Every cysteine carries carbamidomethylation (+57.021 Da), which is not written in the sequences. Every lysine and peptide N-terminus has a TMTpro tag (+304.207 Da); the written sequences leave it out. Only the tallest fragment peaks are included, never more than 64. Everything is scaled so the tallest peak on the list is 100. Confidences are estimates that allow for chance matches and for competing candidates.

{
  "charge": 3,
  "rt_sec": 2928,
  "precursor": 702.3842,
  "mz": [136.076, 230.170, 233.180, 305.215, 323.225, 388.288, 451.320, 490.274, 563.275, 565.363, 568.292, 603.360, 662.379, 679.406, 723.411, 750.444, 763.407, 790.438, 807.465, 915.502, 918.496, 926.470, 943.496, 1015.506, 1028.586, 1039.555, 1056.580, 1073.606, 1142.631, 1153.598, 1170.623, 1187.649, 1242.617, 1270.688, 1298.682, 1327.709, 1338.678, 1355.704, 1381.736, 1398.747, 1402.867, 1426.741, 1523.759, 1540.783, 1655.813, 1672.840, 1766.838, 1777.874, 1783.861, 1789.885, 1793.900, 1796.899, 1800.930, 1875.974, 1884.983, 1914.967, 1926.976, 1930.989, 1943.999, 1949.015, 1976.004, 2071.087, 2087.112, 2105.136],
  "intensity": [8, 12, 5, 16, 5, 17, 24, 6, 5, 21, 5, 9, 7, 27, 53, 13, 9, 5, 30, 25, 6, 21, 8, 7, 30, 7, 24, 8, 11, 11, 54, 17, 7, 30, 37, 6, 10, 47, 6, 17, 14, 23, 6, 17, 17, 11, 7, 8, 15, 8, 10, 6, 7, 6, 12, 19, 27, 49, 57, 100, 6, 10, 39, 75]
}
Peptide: RFDGYLNQGANNK [near certain, 99%]
Modifications: only the fixed ones
Chemical formula: C80[13C]14H147N23[15N]4O27
Calculated monoisotopic mass: 2104.1311 Da
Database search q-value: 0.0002
Protein match: Arachidonate--CoA ligase (Slc27a4, A6JTS4)
Position in protein: 459-471
Species: Rattus norvegicus
Observed mass: 2104.131 Da
Order taken from the database: R1-D3, G4-Y5
Peaks accounted for: 451.320: y1 | 565.363: y2 | 679.406: y3 | 750.444: y4 | 807.465: y5 | 723.411: b3 | 943.496: b5 | 1056.580: b6 | 1170.623: b7 | 1298.682: b8 | 1355.704: b9 | 1426.741: b10 | 1540.783: b11 | 662.379: y3-NH3 | 790.438: y5-NH3 | 918.496: y6-NH3 | 763.407: b4-NH3 | 926.470: b5-NH3 | 1039.555: b6-NH3 | 1153.598: b7-NH3 | 1338.678: b9-NH3 | 1523.759: b11-NH3 | 915.502: a5 | 1028.586: a6 | 1142.631: a7 | 1270.688: a8 | 1327.709: a9 | 1398.747: a10 | 2105.136: prec | 136.076: imm Y | 305.215: intact tag

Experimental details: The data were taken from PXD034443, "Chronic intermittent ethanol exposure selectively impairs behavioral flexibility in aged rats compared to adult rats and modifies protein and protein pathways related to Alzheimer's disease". Biological source: Rattus norvegicus. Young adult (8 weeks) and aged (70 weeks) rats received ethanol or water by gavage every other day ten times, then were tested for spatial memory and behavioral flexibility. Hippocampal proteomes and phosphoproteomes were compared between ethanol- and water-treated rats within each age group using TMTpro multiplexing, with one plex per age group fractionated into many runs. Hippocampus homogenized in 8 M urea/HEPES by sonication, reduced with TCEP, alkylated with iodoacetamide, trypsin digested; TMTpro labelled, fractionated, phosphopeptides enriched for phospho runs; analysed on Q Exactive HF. Recorded for this sample: material: hippocampus; time: young adult (8 weeks old at start); tmt mix: ethanol gavage and water gavage rats; fraction: 10. The digestion used trypsin. Instrument | Q Exactive HF.